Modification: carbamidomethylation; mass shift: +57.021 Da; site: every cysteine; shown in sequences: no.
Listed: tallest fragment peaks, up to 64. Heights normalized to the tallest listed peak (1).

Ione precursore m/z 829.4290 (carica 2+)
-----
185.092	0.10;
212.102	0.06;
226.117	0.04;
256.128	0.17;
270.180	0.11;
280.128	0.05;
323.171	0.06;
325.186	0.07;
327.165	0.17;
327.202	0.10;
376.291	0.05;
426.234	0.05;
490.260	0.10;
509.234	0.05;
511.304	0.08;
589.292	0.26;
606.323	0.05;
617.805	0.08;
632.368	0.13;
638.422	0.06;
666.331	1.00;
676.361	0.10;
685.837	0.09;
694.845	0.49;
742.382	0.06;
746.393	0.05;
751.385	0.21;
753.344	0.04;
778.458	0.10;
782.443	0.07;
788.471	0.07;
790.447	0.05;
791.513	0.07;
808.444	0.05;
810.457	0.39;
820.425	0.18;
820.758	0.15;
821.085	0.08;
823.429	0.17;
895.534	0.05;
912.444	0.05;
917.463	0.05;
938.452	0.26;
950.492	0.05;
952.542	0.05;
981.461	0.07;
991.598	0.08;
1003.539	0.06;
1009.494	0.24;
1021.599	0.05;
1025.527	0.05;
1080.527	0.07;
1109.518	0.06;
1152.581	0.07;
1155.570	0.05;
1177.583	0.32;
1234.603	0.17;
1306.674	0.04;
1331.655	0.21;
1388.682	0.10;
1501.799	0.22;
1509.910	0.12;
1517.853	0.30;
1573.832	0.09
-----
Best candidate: [Carbamyl]-LLGPGPAADFSVSVER
Estimated confidence: confident
Other possibilities: none
Molecular formula: C73H116N20O24; Bond coverage: 11 of 15; Taxon: Homo sapiens; Order not fixed by the main ion series: S11-V12, S13-R16
Peak labels:
212.102 int. GPG
226.117 int. GPA
270.180 b2
323.171 int. PGPA
325.186 int. LGPG
327.202 b3
490.260 y4
509.234 int. PGPAAD
589.292 y11^2
617.805 y12^2
666.331 y13^2
676.361 y6
685.837 y14-H2O^2
694.845 y14^2
742.382 y15-H2O^2
751.385 y15^2
820.425 parent-H2O^2
823.429 y7
938.452 y8
1009.494 y9
1080.527 y10
1177.583 y11
1234.603 y12
1331.655 y13
1388.682 y14

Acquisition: Origin (species): Homo sapiens. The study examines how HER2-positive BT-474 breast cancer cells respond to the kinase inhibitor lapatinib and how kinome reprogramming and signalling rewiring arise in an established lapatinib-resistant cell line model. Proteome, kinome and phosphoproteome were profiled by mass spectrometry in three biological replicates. Experimental condition: strain: BT-474; material: cultured breast cancer cells; extract: full proteome, hydrophilic strong anion exchange fractionation; fraction: 9. Digestion of the proteins employed trypsin. Fragmentation: HCD.